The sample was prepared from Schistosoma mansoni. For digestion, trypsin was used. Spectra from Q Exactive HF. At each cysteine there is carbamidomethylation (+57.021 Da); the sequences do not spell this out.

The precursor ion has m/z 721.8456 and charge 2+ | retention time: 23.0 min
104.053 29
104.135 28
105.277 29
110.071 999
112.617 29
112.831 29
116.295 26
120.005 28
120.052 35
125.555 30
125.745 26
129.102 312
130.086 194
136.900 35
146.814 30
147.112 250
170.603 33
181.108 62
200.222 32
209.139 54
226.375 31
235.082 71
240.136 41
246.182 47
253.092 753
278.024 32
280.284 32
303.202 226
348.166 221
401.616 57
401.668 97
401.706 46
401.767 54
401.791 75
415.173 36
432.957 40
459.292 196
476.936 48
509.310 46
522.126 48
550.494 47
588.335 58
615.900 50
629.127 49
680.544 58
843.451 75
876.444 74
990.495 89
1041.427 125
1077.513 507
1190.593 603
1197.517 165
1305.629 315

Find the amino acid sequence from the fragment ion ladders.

A precursor at m/z 721.8456 with charge 2+ means a neutral mass of 1441.677 Da.

y-ion series, C-terminus onward, starting at 19.018 (water plus a proton):
y1 147.112: +128.094 = K
y2 246.182: +99.070 = V
y3 303.202: +57.020 = G
y? 459.292: +156.090 = possibly R, or G + V (order not shown)
y? 588.335: +129.043 = E
y? 876.444: +288.109 = possibly C(+57.02) + K, or C(+57.02) + Q (order not shown)
y? 990.495: +114.051 = N
y? 1077.513: +87.018 = S
y? 1190.593: +113.080 = L/I
y? 1305.629: +115.036 = D
From the final y ion to the whole peptide (MH+): 137.05 = H

b ions, from the N-terminus, starting at a proton (1.007):
b2 253.092: +252.085 = possibly D + H (order not shown)
b? 1041.427: +788.335 = a stretch that the mass alone does not identify
b? 1197.517: +156.090 = possibly R, or G + V (order not shown)
From the last b ion up to MH+ less water: 227.16 = possibly A + R, or K + V (order not shown)

Across the two ladders, b 1041.427 to the complement of y 459.292: 57.03 = G
Across the two ladders, b 1041.427 to the complement of y 303.202: 99.06 = V

Partial sequence: HDLSN[288.109 Da]EGVGVK. L = Leu or Ile.

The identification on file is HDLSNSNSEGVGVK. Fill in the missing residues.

SNS accounts for the 288.109 gap (calc. 288.107).
The peptide's calculated mass is 1441.680 Da.

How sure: 99%
Labelled peaks: 147.11 = y1+, 246.18 = y2+, 303.20 = y3+, 459.29 = y5+, 588.34 = y6+, 876.44 = y9+, 990.50 = y10+, 1077.51 = y11+, 1190.59 = y12+, 1305.63 = y13+, 253.09 = b2+, 1041.43 = b10+, 1197.52 = b12+, 129.10 = y1-H2O+, 130.09 = y1-NH3+, 235.08 = b2-H2O+, 348.17 = b3-H2O+, 110.07 = immonium H